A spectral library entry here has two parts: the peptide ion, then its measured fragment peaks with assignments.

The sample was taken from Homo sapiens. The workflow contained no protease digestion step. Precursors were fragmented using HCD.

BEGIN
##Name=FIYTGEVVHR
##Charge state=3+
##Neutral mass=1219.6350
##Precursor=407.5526
m/z          Intensity    label
--------------------------------------
110.071      151          imm H
120.081      999          imm F
129.102      274
136.076      721          imm Y
147.113      59
153.065      73
158.092      68           y1-17
159.076      84
159.112      72
170.045      224
171.077      138
173.129      109
175.119      264          y1
178.264      225
181.061      72
181.098      350
187.072      69
187.145      121
192.103      290
199.072      563
199.180      213
201.124      84
209.093      661
217.081      112
227.176      58
233.165      458          a2
235.301      59
237.123      175
244.139      73
249.097      68
249.160      62
260.199      60
265.118      72
267.122      150
275.164      62
278.114      203
300.388      62
312.179      179          y2
330.873      62
351.062      58
361.240      65
373.055      56
390.241      80
391.647      57
398.767      63
399.724      59
411.247      200          y3
450.771      57
510.318      210          y4
527.364      120
546.763      59
601.300      115
639.351      88
649.409      60
686.390      144
696.381      531          y6
714.376      63
787.919      62
797.428      391          y7
807.421      81
941.352      59
1110.148     63
1178.986     64
1229.885     59
END
ID confidence: high, 99%

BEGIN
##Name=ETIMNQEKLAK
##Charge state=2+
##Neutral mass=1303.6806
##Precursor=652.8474
m/z          Intensity    label
--------------------------------------
119.873      102
129.102      303          y1-18
145.093      102
147.113      290          y1
178.264      808
185.092      192
187.143      236
213.088      268          b2-18
217.085      172
278.120      165
300.803      168
326.174      432          b3-18
344.183      324          b3
364.925      238
378.466      200
379.043      193
459.330      243          y4
481.258      268          y8^2
481.523      199
496.293      202
519.275      206
537.809      216          y9^2
546.336      269
547.872      205
578.338      265
595.363      286
614.244      203
628.139      174
643.848      426          prec-18^2
644.358      669
716.432      241          y6
830.481      999          y7
832.749      196
929.501      229
961.506      893          y8
1052.609     223
1074.591     247          y9
1167.543     204
1226.947     202
1254.798     239
1315.932     205
END
ID confidence: high, 99%

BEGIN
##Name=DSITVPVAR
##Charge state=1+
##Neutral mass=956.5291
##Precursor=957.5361
m/z          Intensity    label
--------------------------------------
112.087      17           imm R-17
121.621      13
126.832      12
129.102      18
135.347      18
136.062      49
158.093      44
159.853      20
169.134      108          int. VP-28
175.119      477          y1
178.262      229
186.124      41
197.128      172          int. VP
229.130      60
231.895      24
246.156      38           y2
250.093      54
257.203      27
268.166      87           int. PVA
285.193      31
296.196      87           int. VPV
298.140      59
316.150      69           b3
320.620      28
353.188      33
373.175      35
381.174      46
382.245      74
385.173      40
389.252      37
399.188      441          b4-18
410.845      29
417.058      30
417.198      209          b4
425.250      670          y4-17
442.279      309          y4
468.284      30
470.270      31
472.132      33
472.240      57
480.246      61
495.060      70
498.256      221          b5-18
524.321      49           y5-17
540.937      25
541.342      55           y5
642.396      35           y6
675.398      32
682.464      38
751.379      31
766.461      32
798.482      55
824.498      30           y8-18
842.321      43
842.509      999          y8
896.520      79
913.531      448
914.460      33
915.534      81
921.536      30
927.539      61
939.541      274
940.525      182
END
ID confidence: high, 99%

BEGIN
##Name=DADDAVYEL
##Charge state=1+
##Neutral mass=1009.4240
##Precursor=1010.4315
m/z          Intensity    label
--------------------------------------
130.891      26
136.076      203          imm Y
157.260      23
159.076      155          a2
171.112      50           int. AV
178.252      152
178.272      222
187.072      371          b2
212.636      44
213.087      56
215.101      56
231.060      88           int. DD
235.145      135          int. VY-28
241.118      86
243.135      142          y2-18
263.139      62           int. VY
265.119      103          int. YE-28
269.111      45
284.088      83
286.140      174          int. DAV
293.114      258          int. YE
295.884      41
302.099      776          b3
302.139      53
307.465      49
327.130      57
328.115      164
330.089      62
350.141      49
355.124      76
355.166      46
371.123      63
373.134      207          int. ADDA
399.114      138          b4-18
401.123      73
401.170      103          int. DDAV
404.967      52
417.126      519          b4
442.159      95
443.144      144
460.169      156          a5
465.163      63
470.152      160          b5-18
471.173      126
472.204      60
488.163      999          b5
498.191      66
542.212      79
559.235      49           a6
566.305      45
569.230      60
587.234      178          b6
589.216      45
606.208      77
623.242      52
634.219      57
730.388      46
737.457      52
758.467      43
802.480      52
802.648      56
889.194      51
969.459      54
1001.083     46
END
ID confidence: high, 98%